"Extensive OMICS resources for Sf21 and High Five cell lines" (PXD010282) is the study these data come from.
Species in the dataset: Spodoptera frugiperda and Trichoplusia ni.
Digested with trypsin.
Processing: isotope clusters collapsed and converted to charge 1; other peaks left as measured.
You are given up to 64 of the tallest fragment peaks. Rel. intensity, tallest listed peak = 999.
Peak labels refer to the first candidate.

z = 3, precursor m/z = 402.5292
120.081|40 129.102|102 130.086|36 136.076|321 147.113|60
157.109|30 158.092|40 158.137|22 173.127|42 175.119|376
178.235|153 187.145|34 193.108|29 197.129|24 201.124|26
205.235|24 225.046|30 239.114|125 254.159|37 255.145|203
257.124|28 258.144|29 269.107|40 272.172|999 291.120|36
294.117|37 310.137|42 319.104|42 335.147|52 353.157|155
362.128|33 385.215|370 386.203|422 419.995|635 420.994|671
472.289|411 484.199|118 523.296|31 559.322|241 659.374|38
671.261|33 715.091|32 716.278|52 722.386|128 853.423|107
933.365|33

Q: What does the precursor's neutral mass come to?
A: From (m/z − 1.00728) × 3 we get 1204.566 Da.

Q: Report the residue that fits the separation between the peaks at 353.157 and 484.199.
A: Spacing 131.042 -> methionine (M), residue mass 131.040.

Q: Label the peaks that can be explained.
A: 136.076: immonium Y, 157.109: y1-H2O, 158.092: y1-NH3, 173.127: internal SL-CO, 175.119: y1, 201.124: internal SL, 239.114: internal TH, 255.145: y2-NH3, 269.107: internal HM, 272.172: y2, 335.147: b3-H2O, 353.157: b3, 472.289: y4, 484.199: b4, 559.322: y5, 716.278: b6-H2O, 722.386: y6, 853.423: y7

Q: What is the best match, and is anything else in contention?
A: NTHMYSSLPR
Est. probability: 99%

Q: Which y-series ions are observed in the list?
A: y1, y2, y4, y5, y6 and y7.

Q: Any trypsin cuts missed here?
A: No missed cleavages.

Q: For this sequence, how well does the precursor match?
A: m/z calculated: 402.5292. Resulting error: -0.1 ppm.

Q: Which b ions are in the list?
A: b3 and b4.